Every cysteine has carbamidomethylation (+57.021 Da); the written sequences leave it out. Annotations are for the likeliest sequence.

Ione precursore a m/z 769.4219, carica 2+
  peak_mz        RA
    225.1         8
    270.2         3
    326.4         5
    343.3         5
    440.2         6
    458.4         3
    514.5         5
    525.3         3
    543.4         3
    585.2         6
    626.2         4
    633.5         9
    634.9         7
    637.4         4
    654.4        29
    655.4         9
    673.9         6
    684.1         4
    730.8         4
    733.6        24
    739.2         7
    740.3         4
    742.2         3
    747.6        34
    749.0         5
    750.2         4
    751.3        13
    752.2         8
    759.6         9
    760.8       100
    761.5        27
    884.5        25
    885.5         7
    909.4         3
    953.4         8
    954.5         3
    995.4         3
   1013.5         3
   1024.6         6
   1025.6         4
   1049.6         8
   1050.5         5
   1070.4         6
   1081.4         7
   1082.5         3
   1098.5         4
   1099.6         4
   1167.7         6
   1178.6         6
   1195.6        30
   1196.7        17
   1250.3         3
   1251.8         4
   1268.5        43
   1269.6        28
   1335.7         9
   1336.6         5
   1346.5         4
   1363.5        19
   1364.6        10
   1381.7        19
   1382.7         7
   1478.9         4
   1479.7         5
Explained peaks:
mz,ion
343.3,y3
585.2,y6
884.5,y8
1013.5,y9
1070.4,y10
1268.5,y12
634.9,y12^2
1381.7,y13
270.2,b2
525.3,b5
654.4,b6
953.4,b8
1024.6,b9
1081.4,b10
1195.6,b11
1363.5,b13
995.4,y9-18
637.4,b6-17
750.2,b7-17
1178.6,b11-17
1346.5,b13-17
1335.7,a13
760.8,precursor-18^2
655.4,b6 M+1
885.5,y8 M+1
954.5,b8 M+1
1025.6,b9 M+1
1082.5,b10 M+1
1196.7,b11 M+1
1269.6,y12 M+1
1364.6,b13 M+1
1382.7,y13 M+1
Putative peptide: RIPTGELWAGNPAR (prob. 99%)
PTMs: none
Elemental formula: C68H108N22O19
Monoisotopic mass: 1536.8161 Da
Intensity explained: 64%
Bond coverage: 10 of 13

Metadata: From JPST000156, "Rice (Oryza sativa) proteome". The origin of the sample is Oryza sativa. Recorded for this sample: material: undifferentiated cultured cells; extract: tryptic digest; fraction: IEF fraction 5. Protein cleavage by trypsin. Mass spectrometer: LTQ Orbitrap. Fragment m/z values are accurate only to about 0.5.